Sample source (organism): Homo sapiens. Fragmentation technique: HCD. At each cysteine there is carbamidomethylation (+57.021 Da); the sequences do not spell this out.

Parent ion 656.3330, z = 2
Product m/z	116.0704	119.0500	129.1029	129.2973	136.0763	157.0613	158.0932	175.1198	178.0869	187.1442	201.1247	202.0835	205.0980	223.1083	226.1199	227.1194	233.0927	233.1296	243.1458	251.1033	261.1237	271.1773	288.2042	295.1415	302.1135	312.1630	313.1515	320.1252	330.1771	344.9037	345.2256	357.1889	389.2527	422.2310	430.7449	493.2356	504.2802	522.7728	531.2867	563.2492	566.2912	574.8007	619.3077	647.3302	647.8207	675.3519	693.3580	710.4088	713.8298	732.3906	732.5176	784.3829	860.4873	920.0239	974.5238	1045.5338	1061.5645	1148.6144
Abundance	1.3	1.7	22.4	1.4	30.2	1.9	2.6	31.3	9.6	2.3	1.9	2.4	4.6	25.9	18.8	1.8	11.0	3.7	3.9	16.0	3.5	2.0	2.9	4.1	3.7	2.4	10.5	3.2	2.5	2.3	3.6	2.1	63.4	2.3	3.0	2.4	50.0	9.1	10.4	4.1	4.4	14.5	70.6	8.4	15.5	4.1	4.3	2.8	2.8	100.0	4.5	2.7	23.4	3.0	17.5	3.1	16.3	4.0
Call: YSSNKIDDTIR
How sure: confident, 99%
Modified residues: none; Cleavages seen: 10 of 10; Source protein: WD repeat-containing protein 82 (WDR82, Q6UXN9); Location: 80-90; Taxon: Homo sapiens; Neutral mass: 1310.651 Da
Annotated peaks: 175.1198 is y1, 288.2042 is y2, 389.2527 is y3, 504.2802 is y4, 619.3077 is y5, 732.3906 is y6, 860.4873 is y7, 430.7449 is y7^2, 974.5238 is y8, 1061.5645 is y9, 531.2867 is y9^2, 574.8007 is y10^2, 251.1033 is b2, 693.3580 is b6, 158.0932 is y1-NH3, 271.1773 is y2-NH3, 422.2310 is y7-NH3^2, 522.7728 is y9-NH3^2, 566.2912 is y10-NH3^2, 233.0927 is b2-H2O, 320.1252 is b3-H2O, 563.2492 is b5-NH3, 675.3519 is b6-H2O, 223.1083 is a2, 647.3302 is prec-H2O^2, 647.8207 is prec-NH3^2, 202.0835 is int. SN, 243.1458 is int. NK, 330.1771 is int. SNK, 136.0763 is Imm-Y